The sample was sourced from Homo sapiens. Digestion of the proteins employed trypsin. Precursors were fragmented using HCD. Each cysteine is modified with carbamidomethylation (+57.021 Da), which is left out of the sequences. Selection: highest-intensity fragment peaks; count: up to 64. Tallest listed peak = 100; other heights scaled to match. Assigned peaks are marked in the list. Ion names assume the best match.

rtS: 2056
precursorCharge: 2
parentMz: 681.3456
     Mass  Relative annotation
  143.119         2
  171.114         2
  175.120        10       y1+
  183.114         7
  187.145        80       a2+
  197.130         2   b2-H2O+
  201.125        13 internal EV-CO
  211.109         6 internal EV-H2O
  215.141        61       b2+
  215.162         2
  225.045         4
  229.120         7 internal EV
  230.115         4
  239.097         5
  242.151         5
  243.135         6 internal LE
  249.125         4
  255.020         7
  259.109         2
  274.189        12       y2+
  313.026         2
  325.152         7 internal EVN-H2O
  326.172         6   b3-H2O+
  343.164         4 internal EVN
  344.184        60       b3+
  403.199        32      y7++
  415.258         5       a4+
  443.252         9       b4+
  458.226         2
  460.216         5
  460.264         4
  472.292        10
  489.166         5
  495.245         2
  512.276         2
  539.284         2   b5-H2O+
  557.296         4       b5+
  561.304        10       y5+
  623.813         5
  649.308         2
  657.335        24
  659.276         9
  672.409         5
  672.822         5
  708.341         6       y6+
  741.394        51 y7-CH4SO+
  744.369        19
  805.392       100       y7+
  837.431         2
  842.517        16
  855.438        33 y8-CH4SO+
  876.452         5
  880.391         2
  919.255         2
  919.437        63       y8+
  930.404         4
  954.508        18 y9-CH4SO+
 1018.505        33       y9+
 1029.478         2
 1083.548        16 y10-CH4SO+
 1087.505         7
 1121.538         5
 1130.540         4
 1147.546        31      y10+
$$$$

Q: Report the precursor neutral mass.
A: The m/z less the proton mass (1.00728), all multiplied by 2, is 1360.677 Da.

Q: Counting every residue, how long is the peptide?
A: 12 residues long.

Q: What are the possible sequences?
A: TLEVNPM[+15.9949]TGEVR 0.99

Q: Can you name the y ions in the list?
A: y1, y2, y5, y6, y7, y8, y9 and y10.

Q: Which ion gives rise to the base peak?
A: m/z 805.392 corresponds to y7+, i.e. the last 7 residues (PMTGEVR), charge 1+.

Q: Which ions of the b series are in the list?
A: b2, b3, b4 and b5.